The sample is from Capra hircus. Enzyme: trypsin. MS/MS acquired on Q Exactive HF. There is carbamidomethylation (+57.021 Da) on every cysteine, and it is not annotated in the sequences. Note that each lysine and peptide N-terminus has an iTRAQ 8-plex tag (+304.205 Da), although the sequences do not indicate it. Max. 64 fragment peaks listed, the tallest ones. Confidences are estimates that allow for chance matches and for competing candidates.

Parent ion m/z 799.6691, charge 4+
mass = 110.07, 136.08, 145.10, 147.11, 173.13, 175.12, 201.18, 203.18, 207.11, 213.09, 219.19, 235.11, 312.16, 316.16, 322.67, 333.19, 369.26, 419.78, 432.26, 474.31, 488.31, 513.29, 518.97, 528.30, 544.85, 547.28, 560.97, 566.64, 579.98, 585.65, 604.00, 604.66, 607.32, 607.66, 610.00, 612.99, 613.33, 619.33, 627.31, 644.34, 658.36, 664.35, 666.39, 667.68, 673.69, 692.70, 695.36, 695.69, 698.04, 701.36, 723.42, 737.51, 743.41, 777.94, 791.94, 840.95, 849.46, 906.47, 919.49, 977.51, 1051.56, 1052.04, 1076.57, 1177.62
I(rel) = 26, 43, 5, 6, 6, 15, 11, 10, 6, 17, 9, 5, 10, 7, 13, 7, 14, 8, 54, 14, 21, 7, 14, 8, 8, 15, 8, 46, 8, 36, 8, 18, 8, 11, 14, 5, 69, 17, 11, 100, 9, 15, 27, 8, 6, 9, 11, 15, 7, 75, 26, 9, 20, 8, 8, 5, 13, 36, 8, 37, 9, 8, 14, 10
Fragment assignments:
175.12  y1
333.19  y3
432.26  y4
547.28  y5
644.34  y6
322.67  y6 2+
743.41  y7
906.47  y8
977.51  y9
1076.57  y10
1177.62  y11
737.51  b1
369.26  b1 2+
419.78  b2 2+
488.31  b3 2+
544.85  b4 2+
666.39  b6 2+
723.42  b7 2+
791.94  b8 2+
528.30  b8 3+
849.46  b9 2+
566.64  b9 3+
585.65  b10 3+
619.33  b11 3+
673.69  b12 3+
316.16  y3-NH3
627.31  y6-NH3
840.95  b9-NH3 2+
919.49  b11-H2O 2+
1051.56  b13-H2O 2+
1052.04  b13-NH3 2+
207.11  int. AY-CO
213.09  int. PD
235.11  int. AY
312.16  int. VPD
110.07  immonium H
136.08  immonium Y
Assignment: KTHIQDNHDGTYTVAYVPDVTGR
Assignment confidence: confident, 99%
Competing matches: -
Mods: only the fixed ones; Chemical formula: C126[13C]14H219N39[15N]2O44; Calculated monoisotopic mass: 3194.6570 Da; Precursor mass error: -3.0 ppm; Matched intensity: 65%; Bonds covered: 20 of 22; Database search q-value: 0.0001; Order not fixed by the main ion series: Q5-D6, T21-G22